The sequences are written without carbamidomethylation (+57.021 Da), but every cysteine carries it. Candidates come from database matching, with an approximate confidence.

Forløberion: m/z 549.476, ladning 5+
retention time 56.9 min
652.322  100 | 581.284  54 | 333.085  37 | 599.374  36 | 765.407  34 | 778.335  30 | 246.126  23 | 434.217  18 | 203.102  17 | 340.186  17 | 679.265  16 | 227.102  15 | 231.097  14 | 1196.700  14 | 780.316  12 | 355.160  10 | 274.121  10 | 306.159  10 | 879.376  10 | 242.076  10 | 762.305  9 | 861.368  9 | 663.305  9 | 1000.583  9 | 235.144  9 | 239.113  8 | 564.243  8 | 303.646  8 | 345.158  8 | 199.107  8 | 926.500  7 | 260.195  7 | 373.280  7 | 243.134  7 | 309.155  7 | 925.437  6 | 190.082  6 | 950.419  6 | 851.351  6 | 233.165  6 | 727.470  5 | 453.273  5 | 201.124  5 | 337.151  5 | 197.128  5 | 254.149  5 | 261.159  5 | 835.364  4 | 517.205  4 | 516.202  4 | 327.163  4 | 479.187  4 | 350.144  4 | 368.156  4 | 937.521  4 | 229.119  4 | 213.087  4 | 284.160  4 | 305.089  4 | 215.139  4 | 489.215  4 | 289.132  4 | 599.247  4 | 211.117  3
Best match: VYREDDTATEETHPVSWKPEIIK
Chance of being right: 90%
Close rivals: n/a
Mods: none
Elemental formula: C122H187N31O41
Theoretical neutral mass: 2742.3501 Da
Bond coverage: 10 of 22
Source protein: Pleiotropic regulator 1 (PLRG1, O43660)
Taxon: Homo sapiens
Measured neutral mass: 2742.344 Da
Residues whose order the peaks leave open: V1-D5, T9-H13, P14-V15, S16-W17, P19-E20, I22-K23
Annotation:
m/z 599.374: y(5)
m/z 778.335: b(6)
m/z 340.186: internal PEI
m/z 1196.700: y(10)
m/z 879.376: b(7)
m/z 861.368: b(7)-18
m/z 663.305: b(5)
m/z 1000.583: y(8)
m/z 235.144: a(2)
m/z 564.243: internal YRED
m/z 260.195: y(2)
m/z 373.280: y(3)
m/z 950.419: b(8)
m/z 727.470: y(6)
m/z 453.273: internal PEII
m/z 516.202: internal REDD
m/z 350.144: internal ETH-18
m/z 368.156: internal ETH
m/z 284.160: internal PVS
Likely also present: GDCLAFQMR [z=2] - y(2) 306.159, b(3) 333.085, y(3) 434.217, b(5) 517.205, y(4) 581.284, y(5) 652.322, y(6) 765.407, y(7) 925.437

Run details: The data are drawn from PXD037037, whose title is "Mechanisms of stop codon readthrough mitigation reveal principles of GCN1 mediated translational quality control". Species in the dataset: Caenorhabditis elegans and Homo sapiens. Protease used: trypsin. Peptides were fragmented with HCD and the spectra were recorded on Q Exactive HF.